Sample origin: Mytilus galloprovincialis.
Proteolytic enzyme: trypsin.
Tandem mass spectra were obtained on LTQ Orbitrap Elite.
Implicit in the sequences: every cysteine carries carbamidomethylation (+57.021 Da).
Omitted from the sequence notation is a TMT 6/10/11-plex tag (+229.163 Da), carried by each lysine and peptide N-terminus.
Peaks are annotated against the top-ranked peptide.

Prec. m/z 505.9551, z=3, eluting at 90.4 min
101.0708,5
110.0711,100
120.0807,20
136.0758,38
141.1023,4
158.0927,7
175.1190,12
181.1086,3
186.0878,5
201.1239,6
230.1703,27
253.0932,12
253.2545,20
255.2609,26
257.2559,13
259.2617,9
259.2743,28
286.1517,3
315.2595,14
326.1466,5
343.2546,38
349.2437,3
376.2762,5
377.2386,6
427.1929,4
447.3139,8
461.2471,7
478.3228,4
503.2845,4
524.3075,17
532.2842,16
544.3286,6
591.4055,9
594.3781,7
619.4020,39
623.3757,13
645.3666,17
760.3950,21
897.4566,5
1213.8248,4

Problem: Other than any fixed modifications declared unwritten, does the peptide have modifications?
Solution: None to report.

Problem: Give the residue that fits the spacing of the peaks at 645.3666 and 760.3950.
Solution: Gap of 115.0284 observed, consistent with residue mass 115.0269 for aspartate (D).

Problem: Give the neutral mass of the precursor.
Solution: 1514.843 Da, where the mass equals 3 times (m/z − 1.00728).

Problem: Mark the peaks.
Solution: 101.0708 = imm. Q, 110.0711 = imm. H, 136.0758 = imm. Y, 158.0927 = y1-NH3, 175.1190 = y1, 186.0878 = internal GQ, 230.1703 = intact tag, 253.0932 = internal HD, 286.1517 = y2-NH3, 315.2595 = a1, 343.2546 = b1, 461.2471 = y4, 478.3228 = a2, 532.2842 = y5, 591.4055 = a3, 619.4020 = b3, 645.3666 = y6, 760.3950 = y7, 897.4566 = y8

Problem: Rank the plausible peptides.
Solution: LYIHDLATGQR
Reliability: very strong, 99%
Also possible: n/a

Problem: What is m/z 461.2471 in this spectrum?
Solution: The peak at m/z 461.2471 is y4: the last 4 residues (TGQR), charge 1+.

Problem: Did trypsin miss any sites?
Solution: There are none.

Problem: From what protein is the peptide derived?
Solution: Prolyl endopeptidase (MGAL_10B066831, A0A8B6BMG3), residues 360 to 370; it is shared, with other genes numbering 1.

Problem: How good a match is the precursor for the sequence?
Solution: m/z calculated: 505.9542. Resulting error: +1.7 ppm.